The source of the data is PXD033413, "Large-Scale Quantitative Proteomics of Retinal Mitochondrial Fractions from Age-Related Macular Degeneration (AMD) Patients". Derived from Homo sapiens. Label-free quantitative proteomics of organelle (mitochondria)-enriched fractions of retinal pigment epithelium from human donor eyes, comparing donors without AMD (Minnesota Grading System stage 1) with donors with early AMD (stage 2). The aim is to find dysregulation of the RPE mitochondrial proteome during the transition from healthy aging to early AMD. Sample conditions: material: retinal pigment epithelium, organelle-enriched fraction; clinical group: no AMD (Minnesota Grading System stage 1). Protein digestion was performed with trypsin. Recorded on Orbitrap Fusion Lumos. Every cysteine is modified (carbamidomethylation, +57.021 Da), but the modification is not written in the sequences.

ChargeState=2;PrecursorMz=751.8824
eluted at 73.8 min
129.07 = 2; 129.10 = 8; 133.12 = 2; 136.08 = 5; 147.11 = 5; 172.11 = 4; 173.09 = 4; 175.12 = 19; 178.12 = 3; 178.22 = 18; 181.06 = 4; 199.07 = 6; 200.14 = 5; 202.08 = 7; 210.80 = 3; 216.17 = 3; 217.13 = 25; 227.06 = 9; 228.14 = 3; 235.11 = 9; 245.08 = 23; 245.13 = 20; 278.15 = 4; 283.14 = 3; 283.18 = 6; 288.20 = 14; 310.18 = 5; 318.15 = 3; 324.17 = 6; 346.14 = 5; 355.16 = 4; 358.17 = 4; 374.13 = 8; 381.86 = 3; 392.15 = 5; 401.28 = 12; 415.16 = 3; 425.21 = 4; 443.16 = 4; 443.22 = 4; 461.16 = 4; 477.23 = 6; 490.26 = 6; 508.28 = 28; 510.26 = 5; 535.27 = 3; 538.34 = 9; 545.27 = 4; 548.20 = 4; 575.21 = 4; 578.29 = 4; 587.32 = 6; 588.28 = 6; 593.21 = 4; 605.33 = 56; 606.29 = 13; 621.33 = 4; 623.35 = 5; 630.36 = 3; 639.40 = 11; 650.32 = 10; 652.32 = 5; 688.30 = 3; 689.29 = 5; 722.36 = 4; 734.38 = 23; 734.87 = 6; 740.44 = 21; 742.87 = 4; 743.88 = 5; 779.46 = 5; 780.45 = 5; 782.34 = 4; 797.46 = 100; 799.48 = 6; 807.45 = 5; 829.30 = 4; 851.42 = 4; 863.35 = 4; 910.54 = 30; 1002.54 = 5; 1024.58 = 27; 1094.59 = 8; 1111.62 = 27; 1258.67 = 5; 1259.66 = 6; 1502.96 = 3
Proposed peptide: EDFSNLGTTHLLR
Assignment confidence: almost certain, 99%
Molecular formula: C65H103N19O22 | Calculated monoisotopic mass: 1501.7525 Da | Backbone bonds with an ion: 11 of 12 | Protein's organism: Homo sapiens | Order taken from the database: E1-D2
Fragment ions: {"797.46": "y7", "910.54": "y8", "1024.58": "y9", "1111.62": "y10", "245.08": "b2", "740.44": "y6", "175.12": "y1", "288.20": "y2", "401.28": "y3", "639.40": "y5", "538.34": "y4", "235.11": "int(FS)", "227.06": "b2-H2O", "374.13": "b3-H2O", "1094.59": "y10-NH3", "202.08": "int(SN)", "392.15": "b3", "742.87": "parent-H2O++", "575.21": "b5-H2O", "621.33": "y11-NH3++"}